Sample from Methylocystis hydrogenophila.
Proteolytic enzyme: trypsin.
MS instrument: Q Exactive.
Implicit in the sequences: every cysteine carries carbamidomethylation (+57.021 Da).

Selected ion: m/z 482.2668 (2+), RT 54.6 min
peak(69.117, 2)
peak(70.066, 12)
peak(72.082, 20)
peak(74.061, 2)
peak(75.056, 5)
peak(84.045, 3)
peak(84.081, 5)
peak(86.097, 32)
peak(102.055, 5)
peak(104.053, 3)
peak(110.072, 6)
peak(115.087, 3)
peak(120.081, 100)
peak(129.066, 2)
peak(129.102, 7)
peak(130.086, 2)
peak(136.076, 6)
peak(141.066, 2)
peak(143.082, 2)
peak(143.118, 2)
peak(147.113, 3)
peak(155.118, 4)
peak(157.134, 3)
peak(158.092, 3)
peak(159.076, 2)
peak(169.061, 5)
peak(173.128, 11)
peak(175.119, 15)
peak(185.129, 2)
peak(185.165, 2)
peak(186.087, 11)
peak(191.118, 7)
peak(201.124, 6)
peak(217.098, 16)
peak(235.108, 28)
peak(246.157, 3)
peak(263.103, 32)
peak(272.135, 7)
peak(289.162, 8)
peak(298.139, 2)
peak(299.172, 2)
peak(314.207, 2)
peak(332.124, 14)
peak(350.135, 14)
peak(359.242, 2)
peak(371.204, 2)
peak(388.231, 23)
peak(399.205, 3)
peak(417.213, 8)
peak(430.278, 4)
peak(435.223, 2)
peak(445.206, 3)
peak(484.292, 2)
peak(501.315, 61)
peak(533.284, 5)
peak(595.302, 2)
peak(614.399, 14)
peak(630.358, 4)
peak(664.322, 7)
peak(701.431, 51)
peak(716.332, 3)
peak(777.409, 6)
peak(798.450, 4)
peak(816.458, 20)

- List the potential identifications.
  FDSILVNR, 99%

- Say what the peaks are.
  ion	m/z
Imm-V	72.082
Imm-L/I	86.097
Imm-F	120.081
y(1)-NH3	158.092
int. SI-CO	173.128
y(1)	175.119
int. SI	201.124
a(2)	235.108
b(2)	263.103
y(2)-NH3	272.135
y(2)	289.162
int. SIL	314.207
b(3)-H2O	332.124
b(3)	350.135
y(3)-NH3	371.204
y(3)	388.231
b(4)-H2O	445.206
y(4)-NH3	484.292
y(4)	501.315
y(5)	614.399
y(6)	701.431
y(7)-H2O	798.450
y(7)	816.458
Apparently also in the isolation window: GQIMGFGPR, charge 2, m/z 481.75; its peaks: b(2) 186.087, b(3) 299.172, y(5) 533.284, y(6) 664.322, y(7) 777.409